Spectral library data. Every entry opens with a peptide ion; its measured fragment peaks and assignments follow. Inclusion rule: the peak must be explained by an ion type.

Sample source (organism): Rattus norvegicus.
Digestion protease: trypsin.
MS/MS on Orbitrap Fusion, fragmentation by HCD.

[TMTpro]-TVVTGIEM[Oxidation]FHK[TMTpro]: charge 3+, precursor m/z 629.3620
120.081,24% immonium F;294.693,45% y2^2;305.214,28% cleaved tag;368.227,9% y3^2;406.262,19% b1
451.320,100% y1;477.335,7% a2;505.330,33% b2;576.404,4% a3;588.379,39% y2
604.399,31% b3;608.029,18% precursor-64^3;705.446,14% b4;735.447,12% y3;744.458,7% b5-18
762.468,51% b5;818.484,9% y4-64;847.556,7% a6;875.552,18% b6;947.526,5% y5-64
1004.595,14% b7;1087.633,9% b8-64;1218.680,5% y8-64;1317.750,4% y9-64
Probability: 99%